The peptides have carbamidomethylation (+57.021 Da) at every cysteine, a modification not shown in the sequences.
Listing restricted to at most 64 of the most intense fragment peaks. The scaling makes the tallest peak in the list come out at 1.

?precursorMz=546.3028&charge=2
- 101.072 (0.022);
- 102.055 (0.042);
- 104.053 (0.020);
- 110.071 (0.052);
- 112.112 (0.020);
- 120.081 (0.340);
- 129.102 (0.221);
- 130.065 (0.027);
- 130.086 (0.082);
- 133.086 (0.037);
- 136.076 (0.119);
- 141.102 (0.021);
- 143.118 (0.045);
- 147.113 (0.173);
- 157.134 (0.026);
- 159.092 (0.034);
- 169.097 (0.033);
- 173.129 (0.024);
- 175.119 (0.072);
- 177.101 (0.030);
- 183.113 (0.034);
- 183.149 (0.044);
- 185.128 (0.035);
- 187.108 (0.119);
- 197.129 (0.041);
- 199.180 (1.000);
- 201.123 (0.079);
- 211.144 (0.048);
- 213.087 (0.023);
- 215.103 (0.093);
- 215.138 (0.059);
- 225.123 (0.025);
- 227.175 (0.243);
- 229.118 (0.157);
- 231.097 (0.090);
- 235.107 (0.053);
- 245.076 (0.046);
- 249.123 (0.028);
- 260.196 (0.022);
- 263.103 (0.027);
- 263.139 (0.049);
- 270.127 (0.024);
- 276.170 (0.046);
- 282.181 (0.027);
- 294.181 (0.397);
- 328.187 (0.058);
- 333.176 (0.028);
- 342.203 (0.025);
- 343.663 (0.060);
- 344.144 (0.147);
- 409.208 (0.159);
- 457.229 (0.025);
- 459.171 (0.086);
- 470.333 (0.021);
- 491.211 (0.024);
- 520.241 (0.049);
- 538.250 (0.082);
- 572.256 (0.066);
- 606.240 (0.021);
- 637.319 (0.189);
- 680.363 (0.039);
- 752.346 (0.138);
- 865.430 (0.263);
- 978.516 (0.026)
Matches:
1) LILDVEDFK - 0.99
Elemental formula: C51H82N10O16; Error: +0.0 ppm; Matched intensity: 76%; Cleavages seen: 8 of 8; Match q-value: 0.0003; Order not fixed by the main ion series: none
Fragment annotation: [(147.11, "y1"), (294.18, "y2"), (409.21, "y3"), (538.25, "y4"), (637.32, "y5"), (752.35, "y6"), (865.43, "y7"), (978.52, "y8"), (227.18, "b2"), (129.10, "y1-H2O"), (130.09, "y1-NH3"), (276.17, "y2-H2O"), (520.24, "y4-H2O"), (199.18, "a2"), (187.11, "DV-CO internal"), (201.12, "LD-CO internal"), (215.10, "DV internal"), (229.12, "LD internal"), (235.11, "DF-CO internal"), (245.08, "ED internal"), (263.10, "DF internal"), (328.19, "LDV internal"), (342.20, "ILD internal"), (344.14, "DVE internal"), (457.23, "LDVE internal"), (459.17, "DVED internal"), (491.21, "VEDF internal"), (102.06, "imm. E"), (120.08, "imm. F")]

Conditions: The sample was taken from Arabidopsis thaliana. Cleaved with trypsin. Mass spectrometer: Q Exactive Plus. Fragmentation method: HCD.